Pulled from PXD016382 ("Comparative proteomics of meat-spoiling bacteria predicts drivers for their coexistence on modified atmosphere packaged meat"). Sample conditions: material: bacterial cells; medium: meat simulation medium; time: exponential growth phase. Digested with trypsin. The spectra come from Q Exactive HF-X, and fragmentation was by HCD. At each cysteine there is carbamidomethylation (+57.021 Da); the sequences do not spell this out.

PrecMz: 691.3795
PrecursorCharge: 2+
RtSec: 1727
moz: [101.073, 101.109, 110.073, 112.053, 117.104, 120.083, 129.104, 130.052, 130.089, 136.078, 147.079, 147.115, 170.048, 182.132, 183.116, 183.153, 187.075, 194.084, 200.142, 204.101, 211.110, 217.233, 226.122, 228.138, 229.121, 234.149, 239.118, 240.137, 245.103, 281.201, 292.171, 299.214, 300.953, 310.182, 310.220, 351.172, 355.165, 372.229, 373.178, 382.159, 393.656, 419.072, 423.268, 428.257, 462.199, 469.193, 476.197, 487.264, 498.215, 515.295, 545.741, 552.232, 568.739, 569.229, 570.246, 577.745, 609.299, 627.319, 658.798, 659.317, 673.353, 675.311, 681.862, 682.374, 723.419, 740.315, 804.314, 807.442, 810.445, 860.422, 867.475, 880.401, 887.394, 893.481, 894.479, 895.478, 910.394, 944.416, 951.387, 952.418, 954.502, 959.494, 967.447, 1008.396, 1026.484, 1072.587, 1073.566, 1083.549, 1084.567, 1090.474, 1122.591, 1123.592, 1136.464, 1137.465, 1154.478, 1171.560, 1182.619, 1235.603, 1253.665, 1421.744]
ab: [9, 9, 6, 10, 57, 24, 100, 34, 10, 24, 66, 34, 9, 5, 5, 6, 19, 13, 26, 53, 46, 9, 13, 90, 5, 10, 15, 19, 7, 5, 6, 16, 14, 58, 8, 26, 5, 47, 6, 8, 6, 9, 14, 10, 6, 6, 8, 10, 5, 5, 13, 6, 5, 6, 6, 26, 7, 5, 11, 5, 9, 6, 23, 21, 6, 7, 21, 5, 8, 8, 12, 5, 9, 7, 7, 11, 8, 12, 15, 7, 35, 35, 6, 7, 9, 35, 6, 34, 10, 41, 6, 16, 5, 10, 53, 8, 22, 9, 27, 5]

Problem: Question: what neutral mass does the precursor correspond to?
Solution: 1380.744 Da, the result of (m/z minus 1.00728) times 2.

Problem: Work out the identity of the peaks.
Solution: y1 +K (147.115); y2 +Y (310.182); y3 +I (423.268); y7 (723.419); y8 +S (810.445); y9 +G (867.475); y10 +S (954.502); y11 +E (1083.549); y12 +V (1182.619); y13 +A (1253.665); b2 +KA (200.142); b3 +V (299.214); b4 +E (428.257); b5 +S (515.295); b10 (860.422); b11 +V (959.494); b12 +I (1072.587); y1-H2O (129.104); y1-NH3 (130.089); y2-H2O (292.171); b2-H2O (182.132); b2-NH3 (183.116); b3-H2O (281.201); a1 (101.109); p-H2O²⁺ (682.374); internal-VESG (373.178); Y immonium (136.078)

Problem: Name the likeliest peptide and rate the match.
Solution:
- KAVESGSGSGVIYK, 99%

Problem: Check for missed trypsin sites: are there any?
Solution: The number of missed sites is 1: after K1.

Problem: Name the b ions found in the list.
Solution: b2, b3, b4, b5, b10, b11 and b12.